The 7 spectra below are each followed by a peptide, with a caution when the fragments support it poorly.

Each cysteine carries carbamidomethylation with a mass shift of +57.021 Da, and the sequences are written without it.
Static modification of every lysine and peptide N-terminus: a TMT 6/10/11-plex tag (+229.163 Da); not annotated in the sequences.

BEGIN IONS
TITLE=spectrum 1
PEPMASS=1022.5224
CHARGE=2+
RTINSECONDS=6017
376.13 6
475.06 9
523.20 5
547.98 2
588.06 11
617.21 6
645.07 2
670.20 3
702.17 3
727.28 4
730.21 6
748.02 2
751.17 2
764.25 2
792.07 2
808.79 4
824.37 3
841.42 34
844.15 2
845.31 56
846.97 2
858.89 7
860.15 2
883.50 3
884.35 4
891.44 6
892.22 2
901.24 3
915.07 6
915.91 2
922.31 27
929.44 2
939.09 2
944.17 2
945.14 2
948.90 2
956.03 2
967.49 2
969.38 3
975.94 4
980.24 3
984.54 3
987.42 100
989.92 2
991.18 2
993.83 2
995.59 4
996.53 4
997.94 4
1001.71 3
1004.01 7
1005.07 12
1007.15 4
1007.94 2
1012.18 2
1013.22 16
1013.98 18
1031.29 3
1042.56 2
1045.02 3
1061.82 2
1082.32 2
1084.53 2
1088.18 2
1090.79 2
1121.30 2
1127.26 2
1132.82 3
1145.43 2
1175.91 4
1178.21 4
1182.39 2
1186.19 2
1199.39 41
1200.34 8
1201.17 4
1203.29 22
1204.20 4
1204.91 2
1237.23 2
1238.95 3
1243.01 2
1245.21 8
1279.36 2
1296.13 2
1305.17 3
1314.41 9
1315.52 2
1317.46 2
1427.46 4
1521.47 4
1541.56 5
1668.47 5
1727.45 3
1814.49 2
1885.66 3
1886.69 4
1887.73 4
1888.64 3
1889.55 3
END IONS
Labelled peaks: b5 = 845.31; y8 = 1199.39; y5 = 841.42; b8 = 1203.29; a2 = 475.06; y9 = 1314.41; y8 isotope = 1200.34; b4 = 730.21; b3 = 617.21; y1 = 376.13; b12 = 1668.47; y2 = 523.20; y11 = 1541.56; b8 isotope = 1204.20; y10 = 1427.46; y4 = 727.28; b11 = 1521.47; b6 = 1031.29; a4 = 702.17; y5-NH3 = 824.37; y3 = 670.20; b7 = 1088.18; y9 isotope = 1315.52; b9 = 1317.46
Sequences that fit:
* SWNLDWGDNGFFK - 0.99
Termini: one end was not made by the enzyme | Order not shown by the fragments: S1-W2

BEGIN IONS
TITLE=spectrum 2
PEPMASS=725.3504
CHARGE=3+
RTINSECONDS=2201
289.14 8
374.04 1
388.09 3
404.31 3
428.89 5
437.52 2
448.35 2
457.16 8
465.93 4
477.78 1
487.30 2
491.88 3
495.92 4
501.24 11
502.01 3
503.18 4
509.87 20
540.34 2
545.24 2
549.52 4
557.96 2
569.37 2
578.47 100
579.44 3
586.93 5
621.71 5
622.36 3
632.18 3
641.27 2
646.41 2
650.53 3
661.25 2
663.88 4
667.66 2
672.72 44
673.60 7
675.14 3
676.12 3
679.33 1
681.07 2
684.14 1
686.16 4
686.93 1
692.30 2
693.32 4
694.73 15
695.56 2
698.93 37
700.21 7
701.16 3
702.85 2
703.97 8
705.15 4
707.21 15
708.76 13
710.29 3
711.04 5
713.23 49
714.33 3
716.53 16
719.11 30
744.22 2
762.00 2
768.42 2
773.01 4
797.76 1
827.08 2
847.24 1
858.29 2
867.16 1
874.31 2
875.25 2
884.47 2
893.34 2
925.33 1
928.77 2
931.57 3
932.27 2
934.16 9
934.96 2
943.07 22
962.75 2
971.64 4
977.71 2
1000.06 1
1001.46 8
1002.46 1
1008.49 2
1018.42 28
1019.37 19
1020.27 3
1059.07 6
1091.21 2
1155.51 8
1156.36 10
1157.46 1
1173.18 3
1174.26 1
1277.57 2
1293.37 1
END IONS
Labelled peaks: y12++ = 578.47; parent-H2O+++ = 719.11; b10 = 1018.42; b19++ = 943.07; b10++ = 509.87; b10 isotope = 1019.37; b15++ = 707.21; b3 = 501.24; b19-H2O++ = 934.16; y3 = 289.14; y12 = 1155.51; y10 = 1001.46; b12++ = 586.93; y13++ = 621.71; y5 = 503.18; b14++ = 663.88; b9 = 931.57; b2 = 404.31; b4-H2O = 540.34; y10 isotope = 1002.46
Sequences that fit:
* SSPGGASTGSPGPGSQEDVGGR via the M+1 peak - 0.99
Order not shown by the fragments: S1-S2, G4-G9, P11-G12, P13-G14, Q16-E17, D18-V19, G20-R22

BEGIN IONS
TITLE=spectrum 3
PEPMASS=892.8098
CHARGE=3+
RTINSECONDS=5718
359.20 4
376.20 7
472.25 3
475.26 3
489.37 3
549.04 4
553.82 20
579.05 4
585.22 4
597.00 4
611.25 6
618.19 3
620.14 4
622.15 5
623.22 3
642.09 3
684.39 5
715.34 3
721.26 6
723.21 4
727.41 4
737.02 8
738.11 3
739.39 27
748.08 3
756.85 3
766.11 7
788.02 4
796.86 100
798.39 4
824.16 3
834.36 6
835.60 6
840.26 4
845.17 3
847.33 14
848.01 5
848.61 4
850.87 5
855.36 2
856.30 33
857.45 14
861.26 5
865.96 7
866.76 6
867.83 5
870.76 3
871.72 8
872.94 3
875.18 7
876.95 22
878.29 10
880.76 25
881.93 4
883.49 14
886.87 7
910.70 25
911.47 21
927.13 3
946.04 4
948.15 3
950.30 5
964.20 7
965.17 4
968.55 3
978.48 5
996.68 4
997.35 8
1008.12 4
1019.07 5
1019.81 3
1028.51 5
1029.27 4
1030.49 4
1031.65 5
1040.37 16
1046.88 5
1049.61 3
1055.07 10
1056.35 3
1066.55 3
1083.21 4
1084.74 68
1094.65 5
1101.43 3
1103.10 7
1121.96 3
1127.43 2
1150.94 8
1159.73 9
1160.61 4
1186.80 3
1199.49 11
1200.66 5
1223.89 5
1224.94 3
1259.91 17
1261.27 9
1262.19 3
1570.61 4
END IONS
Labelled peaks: b13++ = 796.86; y7 = 1084.74; b6 = 856.30; b12++ = 739.39; y14++ = 910.70; b6 isotope = 857.45; y8 = 1199.49; y19++ = 1159.73; y16++ = 997.35; y1 = 376.20; y18++ = 1103.10; b4 = 684.39; y8 isotope = 1200.66; b3 = 585.22; b2 = 472.25; y2 = 475.26; y7-H2O = 1066.55
Sequences that fit:
* EILVGDVGQTVDDPYTTFVK and a sodium ion in place of a proton (+21.982 Da), position not fixed by the fragments - 0.90

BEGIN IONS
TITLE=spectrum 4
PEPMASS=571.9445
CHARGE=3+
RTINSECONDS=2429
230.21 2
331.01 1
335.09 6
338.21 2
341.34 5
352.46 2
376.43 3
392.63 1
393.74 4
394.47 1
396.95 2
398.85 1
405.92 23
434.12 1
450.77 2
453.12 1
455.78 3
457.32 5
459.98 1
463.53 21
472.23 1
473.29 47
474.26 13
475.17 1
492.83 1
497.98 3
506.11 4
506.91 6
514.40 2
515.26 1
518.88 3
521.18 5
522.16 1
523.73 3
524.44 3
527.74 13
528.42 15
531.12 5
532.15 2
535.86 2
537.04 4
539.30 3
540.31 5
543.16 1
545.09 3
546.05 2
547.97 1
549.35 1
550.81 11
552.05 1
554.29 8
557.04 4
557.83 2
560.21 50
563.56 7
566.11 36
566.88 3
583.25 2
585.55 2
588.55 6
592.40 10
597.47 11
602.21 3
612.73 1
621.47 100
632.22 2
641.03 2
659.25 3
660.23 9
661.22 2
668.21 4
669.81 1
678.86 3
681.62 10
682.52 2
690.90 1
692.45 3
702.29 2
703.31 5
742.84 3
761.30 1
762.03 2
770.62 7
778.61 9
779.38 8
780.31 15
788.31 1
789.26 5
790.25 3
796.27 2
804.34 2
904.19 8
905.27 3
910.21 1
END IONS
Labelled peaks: b9++ = 621.47; y2 = 473.29; parent-H2O+++ = 566.11; y5++ = 405.92; y6++ = 463.53; b7++ = 528.42; y7++ = 527.74; y2 isotope = 474.26; y8++ = 592.40; b4 = 660.23; b6 = 904.19; b5 = 789.26; b3 = 531.12; b6 isotope = 905.27; b5 isotope = 790.25; y4 = 659.25; b3 isotope = 532.15; b4 isotope = 661.22
Sequences that fit:
* TAEEEDEADPK with a sodium ion in place of a proton (+21.982 Da) (unlocalised) - 0.90

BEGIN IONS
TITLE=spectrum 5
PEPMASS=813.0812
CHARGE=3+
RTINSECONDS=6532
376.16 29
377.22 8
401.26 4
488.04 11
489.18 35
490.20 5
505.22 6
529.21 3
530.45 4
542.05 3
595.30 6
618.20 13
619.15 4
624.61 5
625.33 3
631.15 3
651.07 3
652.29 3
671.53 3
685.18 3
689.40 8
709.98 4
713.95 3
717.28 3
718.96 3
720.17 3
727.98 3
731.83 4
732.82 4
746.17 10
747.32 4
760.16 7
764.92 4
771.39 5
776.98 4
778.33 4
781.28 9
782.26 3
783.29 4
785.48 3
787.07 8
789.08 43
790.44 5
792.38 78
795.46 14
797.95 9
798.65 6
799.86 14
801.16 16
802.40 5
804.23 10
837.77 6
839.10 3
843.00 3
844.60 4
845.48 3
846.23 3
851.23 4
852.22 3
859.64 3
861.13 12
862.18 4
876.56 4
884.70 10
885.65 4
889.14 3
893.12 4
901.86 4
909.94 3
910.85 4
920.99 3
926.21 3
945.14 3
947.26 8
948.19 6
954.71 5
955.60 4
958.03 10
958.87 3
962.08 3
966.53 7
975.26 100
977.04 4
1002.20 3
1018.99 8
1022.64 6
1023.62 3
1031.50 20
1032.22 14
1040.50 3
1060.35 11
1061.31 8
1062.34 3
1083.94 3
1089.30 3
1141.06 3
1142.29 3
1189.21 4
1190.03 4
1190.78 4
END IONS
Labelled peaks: b14++ = 975.26; b11++ = 789.08; y2 = 489.18; y1 = 376.16; b15++ = 1031.50; y3 = 618.20; b7 = 1060.35; y10++ or y4 = 746.17; y9++ = 689.40; y1 isotope = 377.22; b6 = 947.26; b7 isotope = 1061.31; b6 isotope = 948.19; y2 isotope = 490.20; y3 isotope = 619.15
Sequences that fit:
* SWDTN(deam)LIECNLDQELK - 0.45

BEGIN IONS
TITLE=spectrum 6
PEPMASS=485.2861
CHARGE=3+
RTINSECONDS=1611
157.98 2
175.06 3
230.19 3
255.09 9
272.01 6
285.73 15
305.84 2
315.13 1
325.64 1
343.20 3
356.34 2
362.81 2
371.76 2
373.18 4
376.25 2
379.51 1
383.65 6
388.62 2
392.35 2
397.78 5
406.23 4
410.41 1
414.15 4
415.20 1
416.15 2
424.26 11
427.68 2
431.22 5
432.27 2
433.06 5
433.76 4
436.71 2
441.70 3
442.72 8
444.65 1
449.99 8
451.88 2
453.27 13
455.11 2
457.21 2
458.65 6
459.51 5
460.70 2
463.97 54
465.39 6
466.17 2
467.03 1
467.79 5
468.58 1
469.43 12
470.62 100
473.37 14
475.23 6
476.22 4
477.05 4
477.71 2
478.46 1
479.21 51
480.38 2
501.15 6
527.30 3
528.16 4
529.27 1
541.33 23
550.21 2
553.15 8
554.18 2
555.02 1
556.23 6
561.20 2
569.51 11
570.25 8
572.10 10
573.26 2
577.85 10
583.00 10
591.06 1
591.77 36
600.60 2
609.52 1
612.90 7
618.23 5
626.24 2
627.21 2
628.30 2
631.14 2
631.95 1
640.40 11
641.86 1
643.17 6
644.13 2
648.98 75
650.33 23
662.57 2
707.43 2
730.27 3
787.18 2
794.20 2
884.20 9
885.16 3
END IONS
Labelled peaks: parent-H2O+++ = 479.21; b10++ = 591.77; b4-NH3 = 650.33; b9++ = 541.33; b3++ = 285.73; b11++ = 640.40; y5 = 572.10; y2-NH3 = 255.09; y9 = 884.20; b3 = 570.25; b3-NH3 = 553.15; y9++ = 442.72; y6 = 643.17; y11++ = 556.23; y4 = 501.15; y2 = 272.01; b2 = 414.15; y3 = 373.18; b6++ = 406.23; b1 = 343.20; y1 = 175.06; y9 isotope = 885.16; y7 = 730.27; b7++ = 441.70; y5 isotope = 573.26; b3-NH3 isotope = 554.18; y6 isotope = 644.13; b2 isotope = 415.20
Sequences that fit:
* LARPGSAAQTPR - 0.99
Termini: one end was not made by the enzyme | Order not shown by the fragments: P4-G5

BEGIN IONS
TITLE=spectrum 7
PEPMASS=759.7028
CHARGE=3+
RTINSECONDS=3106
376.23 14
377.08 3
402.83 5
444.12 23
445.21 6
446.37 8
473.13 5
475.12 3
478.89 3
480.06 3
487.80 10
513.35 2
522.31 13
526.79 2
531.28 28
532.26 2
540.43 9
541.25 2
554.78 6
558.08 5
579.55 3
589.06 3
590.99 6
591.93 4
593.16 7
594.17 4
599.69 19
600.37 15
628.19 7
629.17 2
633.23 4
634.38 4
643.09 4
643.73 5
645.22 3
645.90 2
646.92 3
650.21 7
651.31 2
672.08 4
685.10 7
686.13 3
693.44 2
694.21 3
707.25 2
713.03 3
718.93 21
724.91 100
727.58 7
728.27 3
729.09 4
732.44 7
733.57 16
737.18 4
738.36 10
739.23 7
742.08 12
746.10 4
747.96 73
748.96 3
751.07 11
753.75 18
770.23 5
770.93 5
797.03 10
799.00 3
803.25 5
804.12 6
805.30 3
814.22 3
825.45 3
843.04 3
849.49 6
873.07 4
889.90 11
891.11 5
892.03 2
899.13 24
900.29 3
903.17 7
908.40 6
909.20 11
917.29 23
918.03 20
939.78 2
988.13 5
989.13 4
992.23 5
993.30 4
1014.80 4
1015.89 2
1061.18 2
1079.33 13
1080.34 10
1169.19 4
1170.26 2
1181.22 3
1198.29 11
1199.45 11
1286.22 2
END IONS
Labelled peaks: y18++ = 899.13; y4 = 444.12; b16++ = 917.29; y11++ = 599.69; parent-H2O+++ = 753.75; b9 = 1079.33; y7-NH3 = 742.08; y11 = 1198.29; b9 isotope = 1080.34; b7++ = 446.37; b4 = 650.21; b3 = 593.16; y4 isotope = 445.21; b8 = 992.23; y5 = 558.08; b8 isotope = 993.30; y6 = 672.08; b4 isotope = 651.31
Sequences that fit:
* SYLGPGSTSPLDNSNNPN(deam)GR - 0.90
Order not shown by the fragments: S1-Y2, P5-S7, P10-S14, P17-R20

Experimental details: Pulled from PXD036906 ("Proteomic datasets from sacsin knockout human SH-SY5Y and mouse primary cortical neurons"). The sample was prepared from Mus musculus. Digest: trypsin. The spectra were recorded with CID fragmentation. MS2 resolution: low (0.5 m/z tolerance).